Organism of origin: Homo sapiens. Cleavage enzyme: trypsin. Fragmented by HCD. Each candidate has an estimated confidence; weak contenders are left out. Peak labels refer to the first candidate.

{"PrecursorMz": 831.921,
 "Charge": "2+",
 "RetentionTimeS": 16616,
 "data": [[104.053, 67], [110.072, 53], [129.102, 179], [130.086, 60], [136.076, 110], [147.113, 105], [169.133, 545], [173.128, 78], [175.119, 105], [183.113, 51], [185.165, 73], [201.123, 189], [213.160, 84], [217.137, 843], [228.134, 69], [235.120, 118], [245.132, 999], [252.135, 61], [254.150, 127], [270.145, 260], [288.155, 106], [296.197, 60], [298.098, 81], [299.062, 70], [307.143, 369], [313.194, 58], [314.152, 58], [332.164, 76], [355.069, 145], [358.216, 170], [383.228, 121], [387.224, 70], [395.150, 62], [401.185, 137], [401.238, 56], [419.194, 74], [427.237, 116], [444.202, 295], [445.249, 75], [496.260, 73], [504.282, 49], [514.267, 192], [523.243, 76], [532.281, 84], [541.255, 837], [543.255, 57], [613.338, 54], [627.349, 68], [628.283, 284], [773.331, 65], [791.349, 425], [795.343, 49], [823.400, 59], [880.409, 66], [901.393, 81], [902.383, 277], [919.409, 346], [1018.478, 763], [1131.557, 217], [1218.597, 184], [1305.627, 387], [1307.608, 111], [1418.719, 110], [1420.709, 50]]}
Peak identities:
* 147.113 = y1
* 307.143 = y2
* 444.202 = y3
* 541.255 = y4
* 628.283 = y5
* 791.349 = y6
* 919.409 = y7
* 1018.478 = y8
* 1131.557 = y9
* 1218.597 = y10
* 1305.627 = y11
* 1418.719 = y12
* 245.132 = b2
* 358.216 = b3
* 445.249 = b4
* 532.281 = b5
* 129.102 = y1-H2O
* 130.086 = y1-NH3
* 523.243 = y4-H2O
* 901.393 = y7-H2O
* 902.383 = y7-NH3
* 427.237 = b4-H2O
* 514.267 = b5-H2O
* 627.349 = b6-H2O
* 217.137 = a2
* 504.282 = a5
* 823.400 = precursor-NH3^2+
* 173.128 = int. IS-CO
* 183.113 = int. IS-H2O
* 185.165 = int. IV-CO
* 201.123 = int. IS
* 213.160 = int. IV
* 228.134 = int. VQ
* 235.120 = int. PH
* 270.145 = int. ISS-H2O
* 288.155 = int. ISS
* 298.098 = int. HC[Carbamidomethyl]
* 314.152 = int. MIS-H2O
* 332.164 = int. MIS
* 387.224 = int. SSIV
* 395.150 = int. PHC[Carbamidomethyl]
* 401.238 = int. ISSI
* 419.194 = int. MISS
* 104.053 = M immonium
* 110.072 = H immonium
* 136.076 = Y immonium
Peptide call: LMISSIVQYSPHC[Carbamidomethyl]K (99%)
PTMs: carbamidomethylation on C13 | Calculated monoisotopic mass: 1661.8269 Da | Bond coverage: 12 of 13 | Neutral mass: 1661.827 Da | Residues the ladder does not order: L1-M2